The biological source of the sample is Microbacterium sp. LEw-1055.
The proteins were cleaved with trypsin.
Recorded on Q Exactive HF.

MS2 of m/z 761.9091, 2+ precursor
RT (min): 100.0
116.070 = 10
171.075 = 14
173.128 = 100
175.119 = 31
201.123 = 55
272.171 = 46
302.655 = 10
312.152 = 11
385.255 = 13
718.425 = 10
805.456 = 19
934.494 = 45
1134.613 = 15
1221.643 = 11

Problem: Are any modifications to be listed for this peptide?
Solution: No reportable modification.

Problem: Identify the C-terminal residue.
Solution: Arginine [R].

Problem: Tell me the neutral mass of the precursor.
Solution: The value is 1521.804 Da, the product of (m/z − 1.00728) and 2.

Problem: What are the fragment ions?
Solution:
* 173.128 = a2
* 175.119 = y1
* 201.123 = b2
* 272.171 = y2
* 385.255 = y3
* 718.425 = y6
* 805.456 = y7
* 934.494 = y8
* 1134.613 = y10
* 1221.643 = y11

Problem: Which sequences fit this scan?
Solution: SLTSSIESFSVIPR (confident)

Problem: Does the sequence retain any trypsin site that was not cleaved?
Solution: Zero missed sites.

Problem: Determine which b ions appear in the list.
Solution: b2.

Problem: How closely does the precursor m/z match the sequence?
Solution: theoretical_mz=761.9092; error=-0.1 ppm.